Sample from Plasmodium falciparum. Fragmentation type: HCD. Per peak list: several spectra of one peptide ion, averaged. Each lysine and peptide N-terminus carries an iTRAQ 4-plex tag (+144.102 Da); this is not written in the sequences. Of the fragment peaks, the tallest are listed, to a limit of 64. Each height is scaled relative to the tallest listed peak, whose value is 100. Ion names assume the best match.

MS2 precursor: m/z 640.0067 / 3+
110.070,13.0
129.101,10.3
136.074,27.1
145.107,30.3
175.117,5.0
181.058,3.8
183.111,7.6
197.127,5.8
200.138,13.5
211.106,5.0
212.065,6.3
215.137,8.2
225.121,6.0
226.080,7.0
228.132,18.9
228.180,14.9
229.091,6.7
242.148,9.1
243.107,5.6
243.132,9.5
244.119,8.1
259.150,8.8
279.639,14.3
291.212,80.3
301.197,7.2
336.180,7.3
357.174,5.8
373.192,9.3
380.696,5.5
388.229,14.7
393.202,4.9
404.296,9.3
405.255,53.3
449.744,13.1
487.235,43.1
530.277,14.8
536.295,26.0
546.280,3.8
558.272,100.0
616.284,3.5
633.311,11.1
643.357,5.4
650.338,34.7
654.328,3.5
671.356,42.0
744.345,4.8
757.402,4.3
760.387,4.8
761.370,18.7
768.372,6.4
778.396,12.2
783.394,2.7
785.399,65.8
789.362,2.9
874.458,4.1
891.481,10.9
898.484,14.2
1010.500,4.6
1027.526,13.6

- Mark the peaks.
  558.272 (b4); 291.212 (y1); 785.399 (b6); 405.255 (y2); 487.235 (b3); 671.356 (b5); 650.338 (y4); 145.107 (whole tag); 536.295 (y3); 228.132 (IN internal); 761.370 (y5-NH3); 530.277 (a4); 388.229 (y2-NH3); 898.484 (b7); 1027.526 (b8); 200.138 (IN-CO internal); 778.396 (y5); 633.311 (y4-NH3); 891.481 (y6); 243.132 (LE internal); 373.192 (b2); 242.148 (LQ internal); 259.150 (b1); 215.137 (LE-CO internal); 229.091 (NN internal); 768.372 (b6-NH3); 225.121 (LE-H2O internal); 357.174 (NLE internal); 243.107 (QN internal); 643.357 (a5); 1010.500 (b8-NH3); 757.402 (a6); 874.458 (y6-NH3); 654.328 (b5-NH3)

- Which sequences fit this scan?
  {"NNNAINLELQNMNK": "99%"}